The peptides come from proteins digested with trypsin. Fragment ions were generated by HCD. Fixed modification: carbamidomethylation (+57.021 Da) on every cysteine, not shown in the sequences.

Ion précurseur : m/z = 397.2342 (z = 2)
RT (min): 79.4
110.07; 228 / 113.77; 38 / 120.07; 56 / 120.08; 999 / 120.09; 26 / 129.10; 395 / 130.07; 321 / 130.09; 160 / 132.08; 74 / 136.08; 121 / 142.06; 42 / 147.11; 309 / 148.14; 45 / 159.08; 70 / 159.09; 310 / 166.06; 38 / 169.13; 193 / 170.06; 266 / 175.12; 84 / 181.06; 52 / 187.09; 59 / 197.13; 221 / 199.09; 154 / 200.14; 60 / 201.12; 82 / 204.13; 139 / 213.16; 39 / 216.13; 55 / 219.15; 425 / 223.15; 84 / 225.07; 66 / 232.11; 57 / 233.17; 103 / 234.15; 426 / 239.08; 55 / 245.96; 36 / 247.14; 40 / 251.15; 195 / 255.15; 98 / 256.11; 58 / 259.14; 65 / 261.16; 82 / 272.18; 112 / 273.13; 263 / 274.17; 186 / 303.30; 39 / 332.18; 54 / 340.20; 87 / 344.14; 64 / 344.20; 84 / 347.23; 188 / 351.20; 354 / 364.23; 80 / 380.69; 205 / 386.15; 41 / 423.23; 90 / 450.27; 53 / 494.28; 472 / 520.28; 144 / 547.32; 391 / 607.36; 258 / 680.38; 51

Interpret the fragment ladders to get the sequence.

The neutral mass calculated from the precursor m/z 397.2342 and charge 2+ is 792.454 Da.

y series (read from the C-terminus; start 19.018, water plus a proton):
y1 147.11: +128.09 = K
y2 204.13: +57.02 = G
y3 351.20: +147.07 = F
y4 450.27: +99.07 = V
y5 547.32: +97.05 = P
Delta (MH+ - last y): 246.14 = a gap, perhaps F + V

The b ions, taken from the N-terminus, build up from a proton (1.007):
b2 247.14: +246.13 = a gap, perhaps F + V
b3 344.20: +97.06 = P

Together the steps give [gap 246.13]PVFGK, with each open stretch written as its mass.

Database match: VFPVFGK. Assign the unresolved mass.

246.13 Da is VF, whose residues add up to 246.137.
Total: 792.453 Da calculated, 792.454 Da from the precursor.

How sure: 95%
Fragment matches: imm(F) at 120.08, y1-H2O at 129.10, y1-NH3 at 130.09, y1 at 147.11, y2 at 204.13, a2 at 219.15, b2 at 247.14, y5(2+) at 274.17, b3 at 344.20, y3 at 351.20, y4 at 450.27, y5 at 547.32